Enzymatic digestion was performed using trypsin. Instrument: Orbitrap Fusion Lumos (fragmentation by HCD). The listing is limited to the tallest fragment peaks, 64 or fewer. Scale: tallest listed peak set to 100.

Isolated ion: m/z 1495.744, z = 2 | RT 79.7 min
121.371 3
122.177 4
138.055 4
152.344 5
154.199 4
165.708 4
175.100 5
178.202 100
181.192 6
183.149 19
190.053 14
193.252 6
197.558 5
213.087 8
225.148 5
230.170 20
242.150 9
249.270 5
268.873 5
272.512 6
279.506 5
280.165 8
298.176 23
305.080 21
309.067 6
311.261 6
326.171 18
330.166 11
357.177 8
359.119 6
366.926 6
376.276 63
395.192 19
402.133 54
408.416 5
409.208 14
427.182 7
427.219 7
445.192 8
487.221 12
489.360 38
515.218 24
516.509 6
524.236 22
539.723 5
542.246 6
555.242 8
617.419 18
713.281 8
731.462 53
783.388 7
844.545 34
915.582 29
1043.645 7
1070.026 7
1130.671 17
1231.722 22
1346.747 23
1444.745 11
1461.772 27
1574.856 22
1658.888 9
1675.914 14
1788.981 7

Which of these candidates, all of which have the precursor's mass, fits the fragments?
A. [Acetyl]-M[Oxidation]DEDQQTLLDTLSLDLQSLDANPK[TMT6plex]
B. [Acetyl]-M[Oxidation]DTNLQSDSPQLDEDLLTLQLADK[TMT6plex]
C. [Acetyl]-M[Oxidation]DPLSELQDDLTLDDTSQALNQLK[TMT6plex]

C = [Acetyl]-M[Oxidation]DPLSELQDDLTLDDTSQALNQLK[TMT6plex].

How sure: 0.99
What each peak is: 190.053 [b1], 213.087 [int(DP)], 230.170 [intact tag], 242.150 [int(LQ)], 280.165 [int(PLS-H2O)], 298.176 [int(PLS)], 305.080 [b2], 326.171 [int(DPL)], 330.166 [int(LSE)], 357.177 [int(LQD)], 359.119 [int(QDD)], 376.276 [y1], 402.133 [b3], 427.219 [int(PLSE)], 445.192 [int(DDLT)], 487.221 [a4], 489.360 [y2], 515.218 [b4], 617.419 [y3], 713.281 [b6-H2O], 731.462 [y4], 844.545 [y5], 915.582 [y6], 1043.645 [y7], 1130.671 [y8], 1231.722 [y9], 1346.747 [y10], 1444.745 [y11-NH3], 1461.772 [y11], 1574.856 [y12], 1658.888 [y13-NH3], 1675.914 [y13], 1788.981 [y14]